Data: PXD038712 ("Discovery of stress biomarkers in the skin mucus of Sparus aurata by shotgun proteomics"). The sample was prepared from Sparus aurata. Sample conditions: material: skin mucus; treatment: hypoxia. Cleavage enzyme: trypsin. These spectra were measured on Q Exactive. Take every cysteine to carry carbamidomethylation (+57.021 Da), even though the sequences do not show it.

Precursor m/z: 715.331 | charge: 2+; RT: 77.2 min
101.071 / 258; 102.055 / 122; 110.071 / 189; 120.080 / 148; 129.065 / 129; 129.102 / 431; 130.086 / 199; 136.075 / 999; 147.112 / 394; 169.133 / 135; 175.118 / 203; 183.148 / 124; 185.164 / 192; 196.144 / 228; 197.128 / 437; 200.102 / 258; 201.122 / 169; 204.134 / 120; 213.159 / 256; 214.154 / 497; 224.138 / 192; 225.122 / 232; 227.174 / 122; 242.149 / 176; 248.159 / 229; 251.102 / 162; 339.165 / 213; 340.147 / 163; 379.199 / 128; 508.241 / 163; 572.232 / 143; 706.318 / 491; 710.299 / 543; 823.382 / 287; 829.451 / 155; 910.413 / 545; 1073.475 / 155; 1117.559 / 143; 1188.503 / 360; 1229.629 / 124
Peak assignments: 136.075 -> Y immonium | 910.413 -> y8 | 710.299 -> y6 | 214.154 -> a2 | 706.318 -> parent-H2O++ | 129.102 -> y1-H2O | 147.112 -> y1 | 1188.503 -> y10 | 823.382 -> y7 | 101.071 -> a1 | 225.122 -> b2-NH3 | 248.159 -> y2 | 339.165 -> b3-H2O | 130.086 -> y1-NH3 | 224.138 -> b2-H2O | 242.149 -> b2 | 201.122 -> int(SI) | 340.147 -> b3-NH3 | 508.241 -> y4 | 251.102 -> int(YS) | 1073.475 -> y9 | 379.199 -> y3 | 102.055 -> E immonium
Best match: QLDYSISDEMTK [confident]
Formula: C60H96N14O24S; Monoisotopic mass: 1428.6443 Da; Intensity explained: 70%; Bond coverage: 9 of 11; Source protein: Mini-chromosome maintenance complex-binding protein (MCMBP, A0A671XU65); Protein's organism: Sparus aurata